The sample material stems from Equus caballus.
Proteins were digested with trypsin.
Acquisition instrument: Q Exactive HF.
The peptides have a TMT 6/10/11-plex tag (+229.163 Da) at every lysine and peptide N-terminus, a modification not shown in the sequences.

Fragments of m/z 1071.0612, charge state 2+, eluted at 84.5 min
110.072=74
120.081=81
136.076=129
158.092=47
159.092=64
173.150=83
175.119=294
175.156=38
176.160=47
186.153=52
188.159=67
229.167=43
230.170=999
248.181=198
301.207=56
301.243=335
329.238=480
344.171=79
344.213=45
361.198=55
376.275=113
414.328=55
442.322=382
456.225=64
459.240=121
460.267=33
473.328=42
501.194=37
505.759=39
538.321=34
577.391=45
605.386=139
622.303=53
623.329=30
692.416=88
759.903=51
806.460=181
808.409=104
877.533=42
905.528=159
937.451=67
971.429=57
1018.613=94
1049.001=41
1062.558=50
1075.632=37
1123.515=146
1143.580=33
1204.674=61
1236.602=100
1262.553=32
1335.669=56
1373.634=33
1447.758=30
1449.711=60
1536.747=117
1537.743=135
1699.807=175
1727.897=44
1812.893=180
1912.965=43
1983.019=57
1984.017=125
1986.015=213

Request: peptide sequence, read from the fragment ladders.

The precursor ion (m/z 1071.0612, charge 2+) has a neutral mass of 2140.108 Da.

y series | from C-terminus | start H2O + H+ (19.018):
y1 175.119: +156.101 = R
y2 361.198: +186.079 = W
y3 460.267: +99.069 = V
y4 623.329: +163.062 = Y
y6 808.409: +185.080 = a mass that would fit A + N, or G + Q
y7 937.451: +129.042 = E
y(n) 1123.515: +186.064 = a mass that would fit W, or A + D, or E + G
y(n) 1236.602: +113.087 = L/I
y(n) 1335.669: +99.067 = V
y(n) 1449.711: +114.042 = N
y(n) 1536.747: +87.036 = S
y(n) 1699.807: +163.060 = Y
y(n) 1812.893: +113.086 = L/I
Last y ion to MH+: 328.22 = V with the terminal +229.16

The b series is read from the N-terminus and starts from a proton (1.007):
b1 329.238: +328.231 = V with the terminal +229.16
b2 442.322: +113.084 = L/I
b3 605.386: +163.064 = Y
b4 692.416: +87.030 = S
b5 806.460: +114.044 = N
b6 905.528: +99.068 = V
b7 1018.613: +113.085 = L/I
b8 1075.632: +57.019 = G
b9 1204.674: +129.042 = E
b11 1447.758: +243.084 = a mass that would fit D + Q, or E + N, or G + W

Between the cleavages of b 1447.758 and y 808.409, by the precursor mass: 114.04 = N
Between the cleavages of b 1447.758 and y 623.329, by the precursor mass: 71.04 = A

Peptide matched to the spectrum: VLYSNVLGEENAYVWR, computed mass 2140.116 Da. The mass differences alone cannot distinguish L from I.

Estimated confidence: secure, 99%
Annotated peaks: 175.119 [y1]; 361.198 [y2]; 460.267 [y3]; 623.329 [y4]; 808.409 [y6]; 937.451 [y7]; 1123.515 [y9]; 1236.602 [y10]; 1335.669 [y11]; 1449.711 [y12]; 1536.747 [y13]; 1699.807 [y14]; 1812.893 [y15]; 329.238 [b1]; 442.322 [b2]; 605.386 [b3]; 692.416 [b4]; 806.460 [b5]; 905.528 [b6]; 1018.613 [b7]; 1075.632 [b8]; 1204.674 [b9]; 1447.758 [b11]; 158.092 [y1-17]; 344.171 [y2-17]; 301.243 [a1]; 414.328 [a2]; 577.391 [a3]; 877.533 [a6]; 1062.558 [precursor-17^2+]; 136.076 [Imm-Y]; 159.092 [Imm-W]; 230.170 [tag ion]; 1537.743 [y13 iso1]